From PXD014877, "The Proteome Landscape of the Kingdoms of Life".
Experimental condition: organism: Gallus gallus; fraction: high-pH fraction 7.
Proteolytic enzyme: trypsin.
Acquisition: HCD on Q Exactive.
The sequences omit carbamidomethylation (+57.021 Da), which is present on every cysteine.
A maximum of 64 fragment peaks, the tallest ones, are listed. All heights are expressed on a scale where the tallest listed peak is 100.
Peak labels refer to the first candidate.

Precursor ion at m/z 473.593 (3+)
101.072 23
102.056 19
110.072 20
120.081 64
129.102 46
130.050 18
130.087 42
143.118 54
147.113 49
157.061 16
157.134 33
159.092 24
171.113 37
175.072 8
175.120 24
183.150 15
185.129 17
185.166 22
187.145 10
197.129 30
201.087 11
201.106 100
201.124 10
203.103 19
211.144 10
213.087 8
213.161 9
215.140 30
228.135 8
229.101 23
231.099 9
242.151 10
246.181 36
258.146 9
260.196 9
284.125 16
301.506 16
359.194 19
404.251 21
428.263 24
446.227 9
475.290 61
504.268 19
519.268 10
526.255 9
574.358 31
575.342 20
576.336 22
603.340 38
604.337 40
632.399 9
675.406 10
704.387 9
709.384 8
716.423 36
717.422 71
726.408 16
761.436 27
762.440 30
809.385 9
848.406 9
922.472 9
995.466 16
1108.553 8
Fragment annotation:
  147.113 y1 +K
  246.181 y2 +V
  404.251 y4 +AS
  475.290 y5 +A
  574.358 y6 +V
  675.406 y7 +T
  762.440 y8 +S
  129.102 y1-H2O
  130.087 y1-NH3
  526.255 b5-H2O
  102.056 a1
  215.140 a2
  242.151 VAA internal
  258.146 ASV internal
  359.194 STVA internal
Putative IDs:
1. ELAETISTVAASVK | 0.90
Formula: C61H107N15O23
Share of listed intensity explained: 28%
Observed mass: 1417.757 Da